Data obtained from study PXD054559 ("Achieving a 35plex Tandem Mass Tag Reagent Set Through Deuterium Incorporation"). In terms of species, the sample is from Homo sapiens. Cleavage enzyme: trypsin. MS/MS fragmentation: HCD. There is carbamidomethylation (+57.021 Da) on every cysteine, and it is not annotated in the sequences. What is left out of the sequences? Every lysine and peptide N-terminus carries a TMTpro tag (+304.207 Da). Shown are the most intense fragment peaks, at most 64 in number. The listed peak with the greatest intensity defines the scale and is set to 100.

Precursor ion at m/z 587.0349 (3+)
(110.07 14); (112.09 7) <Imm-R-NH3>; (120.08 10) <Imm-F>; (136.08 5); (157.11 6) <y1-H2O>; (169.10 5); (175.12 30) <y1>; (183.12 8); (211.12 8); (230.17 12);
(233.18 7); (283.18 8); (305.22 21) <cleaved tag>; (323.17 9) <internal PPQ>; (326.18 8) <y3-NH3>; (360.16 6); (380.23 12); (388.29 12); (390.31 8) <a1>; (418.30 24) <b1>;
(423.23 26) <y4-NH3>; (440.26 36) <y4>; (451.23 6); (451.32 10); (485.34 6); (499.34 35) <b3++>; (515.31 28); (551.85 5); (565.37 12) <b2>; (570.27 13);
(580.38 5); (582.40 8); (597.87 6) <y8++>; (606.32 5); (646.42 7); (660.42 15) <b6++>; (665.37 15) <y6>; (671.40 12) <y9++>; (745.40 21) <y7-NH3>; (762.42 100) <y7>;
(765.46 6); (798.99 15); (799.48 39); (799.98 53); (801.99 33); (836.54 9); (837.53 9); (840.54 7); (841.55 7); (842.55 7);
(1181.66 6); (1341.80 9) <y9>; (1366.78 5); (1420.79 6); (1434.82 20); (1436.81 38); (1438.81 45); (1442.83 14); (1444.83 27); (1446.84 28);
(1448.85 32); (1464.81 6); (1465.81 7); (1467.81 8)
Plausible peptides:
* LFKPPQPPAR [99%]
Modifications: only the fixed ones
Formula: C71[13C]14H137N17[15N]4O18
Calculated mass: 1758.0802 Da
Share of listed intensity explained: 40%
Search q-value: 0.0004
Observed mass: 1758.083 Da